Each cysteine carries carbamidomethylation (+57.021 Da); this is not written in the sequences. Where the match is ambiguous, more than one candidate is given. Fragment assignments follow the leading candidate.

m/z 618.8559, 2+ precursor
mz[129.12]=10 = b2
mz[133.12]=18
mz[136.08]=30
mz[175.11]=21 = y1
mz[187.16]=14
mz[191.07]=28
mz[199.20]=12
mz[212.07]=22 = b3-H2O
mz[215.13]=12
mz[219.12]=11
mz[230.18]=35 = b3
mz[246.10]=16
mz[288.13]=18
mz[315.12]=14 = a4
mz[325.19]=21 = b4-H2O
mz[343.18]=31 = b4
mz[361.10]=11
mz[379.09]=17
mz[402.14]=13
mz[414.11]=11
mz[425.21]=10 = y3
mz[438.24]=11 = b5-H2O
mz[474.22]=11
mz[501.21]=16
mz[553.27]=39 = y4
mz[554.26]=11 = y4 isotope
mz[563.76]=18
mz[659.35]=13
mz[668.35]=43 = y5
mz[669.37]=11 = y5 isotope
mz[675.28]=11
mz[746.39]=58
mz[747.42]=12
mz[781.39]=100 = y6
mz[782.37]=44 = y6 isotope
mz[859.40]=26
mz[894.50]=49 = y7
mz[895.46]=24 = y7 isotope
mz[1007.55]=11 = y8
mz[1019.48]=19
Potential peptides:
1. GATLILDQIHR - secure, 99%
Monoisotopic mass: 1235.6986 Da | Precursor mass error: -1.1 ppm | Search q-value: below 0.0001 | Protein: Cupin 4 (Tery_3032, Q10ZZ1) | Protein's organism: Trichodesmium erythraeum | Neutral mass: 1235.697 Da | Stretches of unproven order: G1-A2, I9-H10

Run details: The biological source of the sample is Trichodesmium erythraeum IMS101. Recorded for this sample: strain: IMS101. Digest: trypsin. MS instrument: Orbitrap Fusion. MS2 resolution: low (0.5 m/z tolerance).